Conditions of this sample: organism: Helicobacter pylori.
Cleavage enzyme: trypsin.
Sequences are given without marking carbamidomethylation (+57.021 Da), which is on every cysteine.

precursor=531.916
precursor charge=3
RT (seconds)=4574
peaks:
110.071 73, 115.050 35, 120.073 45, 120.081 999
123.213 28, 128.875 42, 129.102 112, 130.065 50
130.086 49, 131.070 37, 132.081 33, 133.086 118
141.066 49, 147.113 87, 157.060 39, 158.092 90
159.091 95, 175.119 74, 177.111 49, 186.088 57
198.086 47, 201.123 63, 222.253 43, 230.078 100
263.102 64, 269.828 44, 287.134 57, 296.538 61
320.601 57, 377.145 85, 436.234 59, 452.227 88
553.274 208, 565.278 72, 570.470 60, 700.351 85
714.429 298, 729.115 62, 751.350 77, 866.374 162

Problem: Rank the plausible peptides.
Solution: {"DNFVGVFDFTYNR": "99%"}

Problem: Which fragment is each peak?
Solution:
120.081: Imm-F
158.092: y1-NH3
175.119: y1
230.078: b2
263.102: int(FD)
377.145: b3
452.227: y3
553.274: y4
700.351: y5
Apparently also in the isolation window: ANTIILVDWENFR/3 at m/z 530.95, with b2 186.088, b3 287.134, y3 436.234, y4 565.278, y5 751.350